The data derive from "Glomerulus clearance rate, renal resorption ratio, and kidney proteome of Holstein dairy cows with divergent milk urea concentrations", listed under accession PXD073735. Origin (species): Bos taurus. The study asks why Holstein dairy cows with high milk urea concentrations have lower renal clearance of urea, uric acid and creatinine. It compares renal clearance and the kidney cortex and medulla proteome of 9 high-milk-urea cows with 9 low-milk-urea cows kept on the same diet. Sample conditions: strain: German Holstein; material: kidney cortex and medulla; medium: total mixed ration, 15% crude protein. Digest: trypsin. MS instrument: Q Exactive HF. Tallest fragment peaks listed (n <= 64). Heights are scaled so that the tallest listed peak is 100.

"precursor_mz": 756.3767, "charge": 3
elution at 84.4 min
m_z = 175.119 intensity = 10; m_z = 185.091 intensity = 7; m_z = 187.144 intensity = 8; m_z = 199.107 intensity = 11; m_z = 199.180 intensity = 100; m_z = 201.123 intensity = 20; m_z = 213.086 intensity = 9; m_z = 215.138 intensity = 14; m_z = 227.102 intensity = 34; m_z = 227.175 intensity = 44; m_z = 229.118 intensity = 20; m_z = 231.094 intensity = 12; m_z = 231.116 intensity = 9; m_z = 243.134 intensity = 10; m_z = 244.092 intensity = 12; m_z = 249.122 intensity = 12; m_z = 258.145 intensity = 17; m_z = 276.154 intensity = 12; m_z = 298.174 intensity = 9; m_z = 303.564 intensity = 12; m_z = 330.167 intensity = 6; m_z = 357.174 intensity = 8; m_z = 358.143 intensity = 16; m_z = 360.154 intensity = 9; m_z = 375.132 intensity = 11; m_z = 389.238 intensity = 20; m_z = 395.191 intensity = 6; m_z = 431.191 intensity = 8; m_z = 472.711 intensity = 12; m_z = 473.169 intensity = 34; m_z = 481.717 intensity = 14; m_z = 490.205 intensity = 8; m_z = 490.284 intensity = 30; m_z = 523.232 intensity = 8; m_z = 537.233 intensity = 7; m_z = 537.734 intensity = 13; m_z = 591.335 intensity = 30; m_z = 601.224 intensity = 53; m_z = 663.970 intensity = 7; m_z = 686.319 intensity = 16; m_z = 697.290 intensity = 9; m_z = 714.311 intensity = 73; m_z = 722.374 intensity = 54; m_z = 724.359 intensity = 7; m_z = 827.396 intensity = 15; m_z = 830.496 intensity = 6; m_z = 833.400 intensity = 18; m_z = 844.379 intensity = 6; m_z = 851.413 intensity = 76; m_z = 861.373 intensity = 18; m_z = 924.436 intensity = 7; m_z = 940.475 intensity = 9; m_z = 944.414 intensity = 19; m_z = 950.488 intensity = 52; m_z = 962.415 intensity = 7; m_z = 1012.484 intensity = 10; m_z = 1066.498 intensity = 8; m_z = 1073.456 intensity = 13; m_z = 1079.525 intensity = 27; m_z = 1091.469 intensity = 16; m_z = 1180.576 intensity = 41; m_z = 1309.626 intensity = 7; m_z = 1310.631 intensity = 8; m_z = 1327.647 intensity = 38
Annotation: 276.154 is y2+ +EK, 389.238 is y3+ +L, 490.284 is y4+ +T, 591.335 is y5+ +T, 722.374 is y6+ +M, 851.413 is y7+ +E, 950.488 is y8+ +V, 1079.525 is y9+ +E, 1180.576 is y10+ +T, 1327.647 is y11+ +F, 227.175 is b2+ +LI, 827.396 is b7+, 940.475 is b8+ +I, 258.145 is y2-H2O+, 833.400 is y7-H2O+, 1309.626 is y11-H2O+, 1310.631 is y11-NH3+, 199.180 is a2+, 187.144 is internal TL-CO, 199.107 is internal PE-CO, 201.123 is internal EV-CO, 215.138 is internal TL, 227.102 is internal PE, 229.118 is internal EV, 243.134 is internal LE, 244.092 is internal DQ, 249.122 is internal FT, 330.167 is internal TEV, 357.174 is internal DQI, 358.143 is internal PEM, 375.132 is internal MDQ, 473.169 is internal PEMD, 601.224 is internal PEMDQ, 714.311 is internal PEMDQI
Proposed peptides:
  LIPEMDQIFTEVEMTTLEK (confidence 0.99)
Formula: C100H163N21O34S2; Monoisotopic mass: 2266.1113 Da; Intensity explained: 76%; From protein: Hypoxia up-regulated protein 1 (HYOU1, A0A3Q1MJM1); Position in protein: 888-906; Stretches of unproven order: P3-Q7, E18-K19